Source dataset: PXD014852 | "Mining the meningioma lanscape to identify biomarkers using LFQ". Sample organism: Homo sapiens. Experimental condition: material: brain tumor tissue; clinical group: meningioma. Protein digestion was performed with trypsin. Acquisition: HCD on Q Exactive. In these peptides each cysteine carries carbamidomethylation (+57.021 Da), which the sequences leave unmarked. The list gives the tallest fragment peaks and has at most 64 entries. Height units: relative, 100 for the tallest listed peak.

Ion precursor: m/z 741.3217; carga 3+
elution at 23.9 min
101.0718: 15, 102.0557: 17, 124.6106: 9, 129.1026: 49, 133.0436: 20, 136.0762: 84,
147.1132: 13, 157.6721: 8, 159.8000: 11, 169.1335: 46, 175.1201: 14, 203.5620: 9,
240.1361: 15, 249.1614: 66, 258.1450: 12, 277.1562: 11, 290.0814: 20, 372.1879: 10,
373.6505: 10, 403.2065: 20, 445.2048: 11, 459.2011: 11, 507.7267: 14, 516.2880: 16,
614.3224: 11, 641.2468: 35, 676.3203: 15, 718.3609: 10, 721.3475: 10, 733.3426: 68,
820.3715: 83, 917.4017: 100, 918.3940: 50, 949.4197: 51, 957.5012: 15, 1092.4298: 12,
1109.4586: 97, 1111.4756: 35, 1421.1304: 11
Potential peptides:
- YIGTHCGQPVCESGCLNGGR (prob. 99%)
PTMs: only the fixed ones
Elemental formula: C89H140N30O31S3
Error: -1.4 ppm
Intensity explained: 66%
Cleavages seen: 11 of 19
Protein: Fibrillin-1 (FBN1, P35555)
Location: 140-159
Order not shown by the fragments: Y1-I2, G3-Q8, N17-G19
Identified fragments: 101.07 -> Imm-Q, 102.06 -> Imm-E, 133.04 -> Imm-C(cam), 136.08 -> Imm-Y, 175.12 -> y1+, 249.16 -> a2+, 277.16 -> b2+, 290.08 -> internal-CE, 403.21 -> y4+, 459.20 -> b8++, 507.73 -> b9++, 516.29 -> y5+, 676.32 -> y6+, 733.34 -> y7+, 820.37 -> y8+, 917.40 -> b8+, 949.42 -> y9+, 1092.43 -> y10-NH3+, 1109.46 -> y10+